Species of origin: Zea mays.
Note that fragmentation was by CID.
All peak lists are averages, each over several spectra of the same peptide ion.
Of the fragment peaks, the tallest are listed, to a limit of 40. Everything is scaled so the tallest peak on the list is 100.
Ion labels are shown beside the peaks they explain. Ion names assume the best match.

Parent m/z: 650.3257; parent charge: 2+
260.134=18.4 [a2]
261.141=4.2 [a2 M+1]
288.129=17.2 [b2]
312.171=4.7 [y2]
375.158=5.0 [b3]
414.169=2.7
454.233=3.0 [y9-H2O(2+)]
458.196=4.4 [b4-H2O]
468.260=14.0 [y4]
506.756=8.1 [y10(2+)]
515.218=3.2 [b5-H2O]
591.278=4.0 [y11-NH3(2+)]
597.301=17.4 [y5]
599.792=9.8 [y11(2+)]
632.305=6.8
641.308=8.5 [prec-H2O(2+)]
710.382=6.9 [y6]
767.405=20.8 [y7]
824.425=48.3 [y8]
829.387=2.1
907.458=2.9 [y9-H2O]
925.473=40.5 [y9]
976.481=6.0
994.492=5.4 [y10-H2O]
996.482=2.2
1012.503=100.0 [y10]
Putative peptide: TWSTGGIEGVHR, probability 99%
PTMs: none | Theoretical neutral mass: 1298.6367 Da | Matched intensity: 95% | Residues the ladder does not order: G9-V10, H11-R12